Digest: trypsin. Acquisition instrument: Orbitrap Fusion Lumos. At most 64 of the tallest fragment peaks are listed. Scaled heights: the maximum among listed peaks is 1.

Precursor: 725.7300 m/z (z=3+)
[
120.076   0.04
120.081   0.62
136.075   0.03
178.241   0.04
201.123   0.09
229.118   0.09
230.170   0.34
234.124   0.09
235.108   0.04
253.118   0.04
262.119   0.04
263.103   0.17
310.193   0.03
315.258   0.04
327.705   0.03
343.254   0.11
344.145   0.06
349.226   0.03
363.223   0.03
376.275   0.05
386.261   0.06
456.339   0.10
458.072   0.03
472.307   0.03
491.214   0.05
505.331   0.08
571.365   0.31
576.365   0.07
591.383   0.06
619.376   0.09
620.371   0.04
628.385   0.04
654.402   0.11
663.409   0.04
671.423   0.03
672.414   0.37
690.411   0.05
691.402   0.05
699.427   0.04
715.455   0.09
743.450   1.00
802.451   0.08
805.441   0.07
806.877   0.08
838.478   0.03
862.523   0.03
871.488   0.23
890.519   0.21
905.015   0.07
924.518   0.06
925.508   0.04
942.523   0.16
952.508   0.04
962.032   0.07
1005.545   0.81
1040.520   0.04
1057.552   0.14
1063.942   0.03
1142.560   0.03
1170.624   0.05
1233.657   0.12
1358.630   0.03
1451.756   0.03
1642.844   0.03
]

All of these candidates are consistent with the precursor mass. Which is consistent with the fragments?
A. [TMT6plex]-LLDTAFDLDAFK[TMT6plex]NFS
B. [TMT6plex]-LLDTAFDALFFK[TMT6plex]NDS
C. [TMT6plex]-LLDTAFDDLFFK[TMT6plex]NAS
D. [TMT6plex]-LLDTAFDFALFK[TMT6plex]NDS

Answer: A ([TMT6plex]-LLDTAFDLDAFK[TMT6plex]NFS).

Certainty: 0.99
Ions assigned: b5 (743.450), b7 (1005.545), F immonium (120.081), b4 (672.414), tag ion (230.170), b3 (571.365), y5 (871.488), b6 (890.519), internal FD (263.103), y6 (942.523), y7 (1057.552), b9 (1233.657), b1 (343.254), b4-18 (654.402), b2 (456.339), internal NF-28 (234.124), internal LD-28 (201.123), a5 (715.455), internal FK[TMT6plex]N (619.376), internal LD (229.118), internal FK[TMT6plex] (505.331), b12(2+) (905.015), b13(2+) (962.032), y6-18 (924.518), internal DLD (344.145), internal AFK[TMT6plex]N (690.411), internal DAFK[TMT6plex] (691.402), internal FDLD (491.214), internal NF (262.119), y2-18 (235.108), a1 (315.258), y7-17 (1040.520), y2 (253.118), a6 (862.523), b11 (1451.756), internal K[TMT6plex]N (472.307)